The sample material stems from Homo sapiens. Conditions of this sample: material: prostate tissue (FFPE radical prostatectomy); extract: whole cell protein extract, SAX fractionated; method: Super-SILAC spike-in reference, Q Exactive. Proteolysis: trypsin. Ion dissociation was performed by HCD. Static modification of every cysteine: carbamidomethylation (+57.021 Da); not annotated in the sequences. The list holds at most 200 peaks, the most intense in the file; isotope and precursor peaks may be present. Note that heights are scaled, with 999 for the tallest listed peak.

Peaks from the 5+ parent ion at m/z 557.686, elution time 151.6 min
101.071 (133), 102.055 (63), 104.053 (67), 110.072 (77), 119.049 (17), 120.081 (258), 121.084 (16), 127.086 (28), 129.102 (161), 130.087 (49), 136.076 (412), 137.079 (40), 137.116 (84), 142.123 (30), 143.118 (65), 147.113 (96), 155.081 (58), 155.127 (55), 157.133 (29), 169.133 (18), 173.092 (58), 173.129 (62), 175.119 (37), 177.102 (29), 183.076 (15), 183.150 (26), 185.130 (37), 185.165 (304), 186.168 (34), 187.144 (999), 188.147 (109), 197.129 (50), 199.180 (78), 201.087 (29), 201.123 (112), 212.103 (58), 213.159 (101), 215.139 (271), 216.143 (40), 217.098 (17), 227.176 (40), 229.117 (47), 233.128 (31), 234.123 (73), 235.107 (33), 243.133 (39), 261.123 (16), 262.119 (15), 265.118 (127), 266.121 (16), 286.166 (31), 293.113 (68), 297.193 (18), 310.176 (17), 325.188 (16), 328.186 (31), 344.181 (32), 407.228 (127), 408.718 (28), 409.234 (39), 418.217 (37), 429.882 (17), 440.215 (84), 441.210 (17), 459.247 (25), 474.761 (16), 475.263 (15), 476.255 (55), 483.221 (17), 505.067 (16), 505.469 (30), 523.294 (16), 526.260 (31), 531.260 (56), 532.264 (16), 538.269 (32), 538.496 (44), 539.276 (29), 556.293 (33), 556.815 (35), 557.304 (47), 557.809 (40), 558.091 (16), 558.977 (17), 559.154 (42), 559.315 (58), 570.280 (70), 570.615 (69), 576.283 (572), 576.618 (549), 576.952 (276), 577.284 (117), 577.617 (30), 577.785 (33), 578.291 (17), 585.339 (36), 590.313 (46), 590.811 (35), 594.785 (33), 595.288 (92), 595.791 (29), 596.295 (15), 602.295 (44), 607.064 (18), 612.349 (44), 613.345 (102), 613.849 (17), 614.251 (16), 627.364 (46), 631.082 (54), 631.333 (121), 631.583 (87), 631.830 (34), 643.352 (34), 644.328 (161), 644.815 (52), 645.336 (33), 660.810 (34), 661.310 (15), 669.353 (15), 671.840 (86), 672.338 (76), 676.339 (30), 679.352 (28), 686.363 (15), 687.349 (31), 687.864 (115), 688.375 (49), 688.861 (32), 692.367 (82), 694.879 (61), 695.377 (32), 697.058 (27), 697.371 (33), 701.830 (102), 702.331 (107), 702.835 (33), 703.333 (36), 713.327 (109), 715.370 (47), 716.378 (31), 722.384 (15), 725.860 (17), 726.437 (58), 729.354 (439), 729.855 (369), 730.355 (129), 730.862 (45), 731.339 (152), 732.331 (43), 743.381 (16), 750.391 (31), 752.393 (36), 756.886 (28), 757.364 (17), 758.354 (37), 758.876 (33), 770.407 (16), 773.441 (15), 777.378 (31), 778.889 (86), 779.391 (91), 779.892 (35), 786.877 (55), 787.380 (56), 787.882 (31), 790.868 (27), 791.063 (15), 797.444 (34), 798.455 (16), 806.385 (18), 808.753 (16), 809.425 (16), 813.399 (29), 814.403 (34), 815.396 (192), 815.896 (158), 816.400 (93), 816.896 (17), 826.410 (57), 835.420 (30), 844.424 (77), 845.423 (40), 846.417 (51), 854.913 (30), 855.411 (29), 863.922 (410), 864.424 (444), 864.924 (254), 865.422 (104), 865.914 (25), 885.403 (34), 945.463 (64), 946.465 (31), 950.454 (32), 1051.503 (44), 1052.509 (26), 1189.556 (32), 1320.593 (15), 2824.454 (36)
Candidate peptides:
  TIEAN[+0.9840]GKMVIPGGIDVHTHFQMPYK	99%
PTMs: deamidation on N5
Calculated mass: 2783.3775 Da
Source protein: Dihydropyrimidinase-related protein 3 (DPYSL3, Q14195)
Taxon: Homo sapiens
Fragment assignments:
y1 147.113
y2 310.176
y3 407.228
y4 538.269
y6 813.399
y7 950.454
y8 1051.503
y8++ 526.260
y9++ 594.785
y10+++ 429.882
y11++ 701.830
y13++ 786.877
y14++ 815.396
y15++ 863.922
y15+++ 576.283
y20+++ 752.393
y22+++ 814.403
b2 215.139
b3 344.181
b7 715.370
b9 945.463
y1-H2O 129.102
y1-NH3 130.087
y4-NH3++ 261.123
y14-H2O++ 806.385
y15-H2O++ 854.913
b2-H2O 197.129
a2 187.144
internal-PG-CO 127.086
internal-PG 155.081
internal-EA-CO 173.092
internal-EA-H2O 183.076
internal-VI-CO 185.165
internal-EA 201.087
internal-ID-CO 201.123
internal-PGG 212.103
internal-VI 213.159
internal-ID 229.117
internal-IE 243.133
internal-IPGG 325.188
internal-IDV 328.186
internal-PGGID 440.215
imm. Q 101.071
imm. E 102.055
imm. M 104.053
imm. H 110.072
imm. F 120.081
imm. Y 136.076
imm. F iso1 121.084
imm. Y iso1 137.079
internal-VI-CO iso1 186.168
a2 iso1 188.147
b2 iso1 216.143
y15+++ iso1 576.618
y15+++ iso2 576.952
y15+++ iso3 577.284
y11++ iso1 702.331
y11++ iso2 702.835
y11++ iso3 703.333
b7 iso1 716.378
y13++ iso1 787.380
y13++ iso2 787.882
y14++ iso1 815.896
y14++ iso2 816.400
y14++ iso3 816.896
y15-H2O++ iso1 855.411
y15++ iso1 864.424
y15++ iso2 864.924
y15++ iso3 865.422
b9 iso1 946.465
y8 iso1 1052.509